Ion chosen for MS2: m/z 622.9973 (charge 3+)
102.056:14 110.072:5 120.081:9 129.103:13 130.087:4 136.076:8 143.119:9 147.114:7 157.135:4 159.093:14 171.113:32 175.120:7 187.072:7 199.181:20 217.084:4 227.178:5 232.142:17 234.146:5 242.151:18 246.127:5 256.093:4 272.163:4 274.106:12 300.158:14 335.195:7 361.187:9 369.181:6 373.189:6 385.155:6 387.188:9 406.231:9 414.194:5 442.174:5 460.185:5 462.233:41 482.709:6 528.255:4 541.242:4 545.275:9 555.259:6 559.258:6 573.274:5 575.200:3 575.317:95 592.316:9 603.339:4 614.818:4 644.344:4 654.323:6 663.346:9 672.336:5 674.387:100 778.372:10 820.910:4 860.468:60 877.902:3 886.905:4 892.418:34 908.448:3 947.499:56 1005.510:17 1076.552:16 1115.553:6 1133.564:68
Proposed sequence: LISSEKEYSNIVEDIK
Reliability: 0.60
Could also be: none
Fragment ions: 102.056 [immonium E]; 129.103 [y1-H2O]; 130.087 [y1-NH3]; 136.076 [immonium Y]; 147.114 [y1]; 199.181 [a2]; 227.178 [b2]; 603.339 [y5]; 820.910 [y14 2+]; 1133.564 [b10-H2O]
Likely also present: IGESWVITEGR (2+), giving 171.113 [b2]; 175.120 [y1]; 232.142 [y2]; 300.158 [b3]; 387.188 [b4]; 462.233 [y4]; 575.317 [y5]; 672.336 [b6]; 674.387 [y6]; 860.468 [y7]; 947.499 [y8]

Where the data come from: The sample was sourced from Saccharomyces cerevisiae. Conditions of this sample: material: mitochondria; genotype: fmp40 deletion; method: Orbitrap Exploris 480, DDA positive mode. The peptides come from proteins digested with trypsin. The spectra were recorded with HCD fragmentation.